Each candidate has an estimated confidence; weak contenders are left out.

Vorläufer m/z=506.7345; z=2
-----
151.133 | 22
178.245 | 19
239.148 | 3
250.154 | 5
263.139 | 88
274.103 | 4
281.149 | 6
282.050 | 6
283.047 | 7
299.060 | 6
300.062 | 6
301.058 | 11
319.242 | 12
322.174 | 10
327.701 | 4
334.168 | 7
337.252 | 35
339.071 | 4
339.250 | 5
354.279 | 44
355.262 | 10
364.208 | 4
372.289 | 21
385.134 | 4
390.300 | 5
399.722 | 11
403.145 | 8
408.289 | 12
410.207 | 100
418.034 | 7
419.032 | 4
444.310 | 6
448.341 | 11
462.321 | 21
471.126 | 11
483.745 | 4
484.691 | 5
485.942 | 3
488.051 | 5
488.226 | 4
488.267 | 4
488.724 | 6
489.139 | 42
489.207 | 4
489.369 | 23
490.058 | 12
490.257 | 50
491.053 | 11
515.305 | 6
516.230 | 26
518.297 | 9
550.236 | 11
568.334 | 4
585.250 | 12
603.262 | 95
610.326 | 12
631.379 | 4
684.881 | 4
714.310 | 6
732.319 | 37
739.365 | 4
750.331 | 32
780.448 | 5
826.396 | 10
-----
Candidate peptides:
1) DASELSFPF	99%
Modified residues: none; Molecular formula: C47H65N9O16; Theoretical neutral mass: 1011.4549 Da; Share of listed intensity explained: 44%; Backbone bonds with an ion: 6 of 8; Protein: Lamina-associated polypeptide 2, isoform alpha (TMPO, P42166); Measured neutral mass: 1011.454 Da
Fragment annotation:
263.139	y2
274.103	b3
385.134	b4-H2O
403.145	b4
410.207	y3
516.230	b5
585.250	b6-H2O
603.262	b6
610.326	y5
732.319	b7-H2O
739.365	y6
750.331	b7
826.396	y7

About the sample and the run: Derived from Homo sapiens. The sample: material: CD34-enriched hematopoietic progenitor cells from mobilized blood; clinical group: benign (no hematological malignancy); extract: HLA class I peptides (W6/32 immunoaffinity); method: nano-LC-MS/MS, Orbitrap Fusion Lumos, CID, positive. The peptides were analyzed without enzymatic digestion. Fragmentation used: CID.